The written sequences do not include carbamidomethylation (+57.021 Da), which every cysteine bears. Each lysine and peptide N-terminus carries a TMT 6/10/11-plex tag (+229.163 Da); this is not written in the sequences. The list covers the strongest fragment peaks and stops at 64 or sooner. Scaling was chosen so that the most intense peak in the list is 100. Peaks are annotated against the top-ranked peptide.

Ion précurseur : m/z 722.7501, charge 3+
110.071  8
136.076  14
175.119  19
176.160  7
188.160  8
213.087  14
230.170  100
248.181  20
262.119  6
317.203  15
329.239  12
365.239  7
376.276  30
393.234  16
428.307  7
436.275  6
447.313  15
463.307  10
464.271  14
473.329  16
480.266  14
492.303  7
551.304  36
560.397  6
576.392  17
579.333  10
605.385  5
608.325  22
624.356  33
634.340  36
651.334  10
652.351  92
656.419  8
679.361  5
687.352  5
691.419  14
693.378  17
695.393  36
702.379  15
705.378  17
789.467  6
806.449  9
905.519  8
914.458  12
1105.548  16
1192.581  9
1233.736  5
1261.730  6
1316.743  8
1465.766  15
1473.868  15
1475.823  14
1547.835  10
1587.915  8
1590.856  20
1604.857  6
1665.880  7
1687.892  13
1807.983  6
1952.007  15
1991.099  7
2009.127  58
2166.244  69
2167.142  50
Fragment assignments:
- y1+, 376.276
- y2+, 463.307
- y3+, 576.392
- y4+, 691.419
- y5+, 806.449
- y6+, 905.519
- y9+, 1473.868
- y10+, 1587.915
- b1+, 393.234
- b2+, 480.266
- b3+, 579.333
- b4+, 693.378
- b7+, 1261.730
- b9+, 1475.823
- b10+, 1590.856
- a1+, 365.239
- a7+, 1233.736
- precursor+, 2166.244
- immonium Y, 136.076
- tag ion, 230.170
Proposed sequence: YSVNPNKVDDLSK
Conf.: confident, 99%
PTMs: only the fixed ones; Theoretical neutral mass: 2165.2301 Da; Precursor mass error: -0.7 ppm; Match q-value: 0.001; Organism: Homo sapiens; Peptide ends: one end was not made by the enzyme; Order taken from the database: P5-K7

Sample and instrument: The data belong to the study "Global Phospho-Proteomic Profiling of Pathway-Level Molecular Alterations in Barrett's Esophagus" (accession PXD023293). Origin (species): Homo sapiens. Recorded for this sample: material: esophageal biopsy; multiplexed: Barrett's esophagus, paired adjacent normal and non-Barrett's control biopsies. Proteins were digested with trypsin. The data come from Q Exactive HF-X. Peaks come from MaxQuant's processed lists, in which most multiply charged fragments are given as 1+.